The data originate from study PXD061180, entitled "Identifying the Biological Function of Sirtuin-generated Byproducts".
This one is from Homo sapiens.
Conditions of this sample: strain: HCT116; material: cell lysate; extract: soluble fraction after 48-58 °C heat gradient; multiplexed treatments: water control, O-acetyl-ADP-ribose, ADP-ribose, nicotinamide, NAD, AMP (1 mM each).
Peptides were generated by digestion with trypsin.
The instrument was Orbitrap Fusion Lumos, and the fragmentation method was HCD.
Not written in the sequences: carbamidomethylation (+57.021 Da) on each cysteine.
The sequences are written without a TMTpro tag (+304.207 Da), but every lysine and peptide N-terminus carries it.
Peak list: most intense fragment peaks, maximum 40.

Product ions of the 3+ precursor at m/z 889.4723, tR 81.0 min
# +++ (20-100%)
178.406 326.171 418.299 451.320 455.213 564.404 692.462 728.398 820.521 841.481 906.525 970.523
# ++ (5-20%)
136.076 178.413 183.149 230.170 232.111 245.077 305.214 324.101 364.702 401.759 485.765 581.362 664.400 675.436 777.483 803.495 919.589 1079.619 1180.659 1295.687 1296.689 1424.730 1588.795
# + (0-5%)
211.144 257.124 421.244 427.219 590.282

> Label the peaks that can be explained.
y_1 at 451.320 | y_2 at 564.404 | y_3 at 692.462 | y_4 at 820.521 | y_5 at 919.589 | y_6 at 1079.619 | b_1 at 418.299 | b_2 at 581.362 | b_3 at 728.398 | b_4 at 841.481 | b_5 at 970.523 | b_7 at 1180.659 | b_8 at 1295.687 | b_9 at 1424.730 | y_3-NH3 at 675.436 | y_4-NH3 at 803.495 | b_3-CH4SO at 664.400 | b_4-CH4SO at 777.483 | b_5-CH4SO at 906.525 | int PI-CO at 183.149 | int PI at 211.144 | int DE at 245.077 | int QQ at 257.124 | int YC at 324.101 | int PID at 326.171 | int EPID at 455.213 | Imm-Y at 136.076 | intact tag at 305.214 | b_8 M+1 at 1296.689

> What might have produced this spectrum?
IYM(ox)IEPIDEYCVQQLK, 0.99

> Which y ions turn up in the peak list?
y1, y2, y3, y4, y5 and y6.

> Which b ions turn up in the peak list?
b1, b2, b3, b4, b5, b7, b8 and b9.